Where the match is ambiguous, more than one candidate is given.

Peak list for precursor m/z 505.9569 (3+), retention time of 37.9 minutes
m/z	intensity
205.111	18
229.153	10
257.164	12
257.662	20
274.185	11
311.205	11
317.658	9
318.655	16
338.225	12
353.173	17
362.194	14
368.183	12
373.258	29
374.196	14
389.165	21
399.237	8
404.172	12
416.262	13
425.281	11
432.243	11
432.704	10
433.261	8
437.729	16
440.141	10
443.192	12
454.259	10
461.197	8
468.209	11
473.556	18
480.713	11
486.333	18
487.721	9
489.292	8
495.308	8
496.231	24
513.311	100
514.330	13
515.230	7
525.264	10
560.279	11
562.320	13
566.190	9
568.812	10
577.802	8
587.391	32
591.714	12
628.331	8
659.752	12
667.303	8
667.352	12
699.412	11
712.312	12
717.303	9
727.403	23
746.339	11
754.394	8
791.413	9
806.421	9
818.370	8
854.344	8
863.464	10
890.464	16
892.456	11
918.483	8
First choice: IGDKVVDYLPAGLR
ID confidence: 90%
PTMs: none
Chemical formula: C69H114N18O20
Monoisotopic mass: 1514.8457 Da
Error: +2.1 ppm
Share of listed intensity explained: 22%
Backbone bonds with an ion: 5 of 13
Protein: Adenylosuccinate synthetase (purA, B8H3C9)
Location: 347-360
Species: Caulobacter vibrioides
Order not fixed by the main ion series: I1-V5, V6-D7, A11-R14
Identified fragments:
257.164,y5++
399.237,y4-NH3
416.262,y4
513.311,b5
577.802,b11-NH3++
699.412,a7
727.403,b7
890.464,b8

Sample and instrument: Source organism: Caulobacter vibrioides NA1000. The sample: strain: NA1000; material: whole cells. Enzyme used for proteolysis: trypsin. Tandem mass spectra were obtained on timsTOF Pro.